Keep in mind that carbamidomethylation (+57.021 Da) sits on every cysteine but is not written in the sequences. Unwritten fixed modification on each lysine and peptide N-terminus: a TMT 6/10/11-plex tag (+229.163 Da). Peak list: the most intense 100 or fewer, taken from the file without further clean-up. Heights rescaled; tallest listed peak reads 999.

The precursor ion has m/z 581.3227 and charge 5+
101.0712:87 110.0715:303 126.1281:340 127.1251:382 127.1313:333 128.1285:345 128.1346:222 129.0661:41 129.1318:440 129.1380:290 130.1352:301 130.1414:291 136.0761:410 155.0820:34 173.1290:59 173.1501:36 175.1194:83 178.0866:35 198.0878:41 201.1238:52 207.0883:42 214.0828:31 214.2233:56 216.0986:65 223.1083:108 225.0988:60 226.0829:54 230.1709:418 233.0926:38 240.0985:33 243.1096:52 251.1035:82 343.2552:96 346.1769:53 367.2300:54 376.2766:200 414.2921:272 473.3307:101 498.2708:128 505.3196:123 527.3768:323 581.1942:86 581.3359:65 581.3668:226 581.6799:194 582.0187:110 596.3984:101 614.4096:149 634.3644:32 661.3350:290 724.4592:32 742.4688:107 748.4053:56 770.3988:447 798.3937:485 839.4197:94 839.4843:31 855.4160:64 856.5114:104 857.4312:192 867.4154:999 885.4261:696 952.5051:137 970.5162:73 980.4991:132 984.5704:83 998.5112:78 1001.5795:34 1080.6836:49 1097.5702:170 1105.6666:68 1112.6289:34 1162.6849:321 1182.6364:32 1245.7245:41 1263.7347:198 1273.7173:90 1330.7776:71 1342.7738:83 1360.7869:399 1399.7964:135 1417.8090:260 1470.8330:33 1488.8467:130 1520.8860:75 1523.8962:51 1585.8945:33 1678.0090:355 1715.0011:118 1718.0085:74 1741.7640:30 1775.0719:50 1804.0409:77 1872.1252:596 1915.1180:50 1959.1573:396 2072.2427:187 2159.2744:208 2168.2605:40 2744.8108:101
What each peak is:
129.13	tag reporter
230.17	tag ion
1360.79	y8
127.13	tag reporter
128.13	tag reporter
126.13	tag reporter
127.13	tag reporter
527.38	b3
1162.68	y6
130.14	tag reporter
130.14	tag reporter
129.14	tag reporter
414.29	b2
1417.81	y9
128.13	tag reporter
376.28	y1
1263.73	y7
614.41	b4
1399.80	y9-H2O
1488.85	y10
505.32	y2
742.47	b5
856.51	b6
596.40	b4-H2O
343.26	b1
101.07	immonium Q
984.57	b7
1342.77	y8-H2O
1105.67	y5
216.10	int. SGA
748.41	y4
198.09	int. SGA-H2O
1245.72	y7-H2O
1112.63	b8
1470.83	y10-H2O
634.36	y3
724.46	b5-H2O
1182.64	b9-NH3
839.48	b6-NH3
Call: LALSQNQQSSGAAGPTGKNEEK (confidence 99%)
Modified residues: only the fixed ones | Molecular formula: C114[13C]12H211N32[15N]3O42 | Share of listed intensity explained: 43% | Cleavages seen: 18 of 21 | From protein: Luc7-like protein 3 (LUC7L3, O95232) | Measured neutral mass: 2901.577 Da | Residues whose order the peaks leave open: S9-A12

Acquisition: The analysed material came from Homo sapiens. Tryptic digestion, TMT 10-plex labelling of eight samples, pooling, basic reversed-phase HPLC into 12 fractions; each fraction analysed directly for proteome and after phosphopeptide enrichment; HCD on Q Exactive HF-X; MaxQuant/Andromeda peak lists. Recorded for this sample: strain: iPSC line with NKX2-1 GFP and SFTPC tdTomato reporters; material: iPSC-derived alveolar epithelial type 2 cells; genotype: doxycycline-inducible KRAS G12D in AAVS1; extract: whole proteome; tmt mix: doxycycline vs vehicle. Peptides were generated by digestion with trypsin. Spectra from Q Exactive HF-X. Peaks come from MaxQuant's processed lists, in which most multiply charged fragments are given as 1+.